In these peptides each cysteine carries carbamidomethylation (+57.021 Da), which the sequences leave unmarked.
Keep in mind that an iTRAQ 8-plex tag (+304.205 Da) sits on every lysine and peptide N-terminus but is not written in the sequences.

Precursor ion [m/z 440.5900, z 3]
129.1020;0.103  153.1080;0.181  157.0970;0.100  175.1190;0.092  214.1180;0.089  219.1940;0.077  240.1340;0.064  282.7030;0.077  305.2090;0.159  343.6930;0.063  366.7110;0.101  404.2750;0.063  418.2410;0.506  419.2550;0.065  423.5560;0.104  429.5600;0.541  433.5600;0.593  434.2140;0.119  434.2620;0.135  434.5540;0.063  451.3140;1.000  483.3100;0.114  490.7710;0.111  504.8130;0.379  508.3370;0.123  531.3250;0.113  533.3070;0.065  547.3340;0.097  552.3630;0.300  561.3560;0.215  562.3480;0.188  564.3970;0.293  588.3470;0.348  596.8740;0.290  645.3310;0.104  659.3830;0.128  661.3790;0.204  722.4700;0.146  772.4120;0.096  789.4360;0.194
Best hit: Q(deam)LNAGISVGR (firm)
Modified residues: deamidation on Q1
Formula: C49[13C]7H98N17[15N]O18
Error: -2.3 ppm
Intensity explained: 23%
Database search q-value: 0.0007
Protein match: Uncharacterized protein (PHATRDRAFT_49301, B7GA54)
Location: 16-25
Protein's organism: Phaeodactylum tricornutum
Observed mass: 1318.748 Da
Order not fixed by the main ion series: Q1-L2, S7-G9
Peaks accounted for:
418.2410: y4
588.3470: y6
661.3790: b3
789.4360: b5
659.3830: y7
531.3250: y5
547.3340: b2
772.4120: b5-NH3
175.1190: y1

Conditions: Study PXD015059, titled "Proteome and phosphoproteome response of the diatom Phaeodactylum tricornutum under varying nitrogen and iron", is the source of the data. The sample material stems from Phaeodactylum tricornutum. Proteins were proteolysed with trypsin. The data come from LTQ Orbitrap Velos.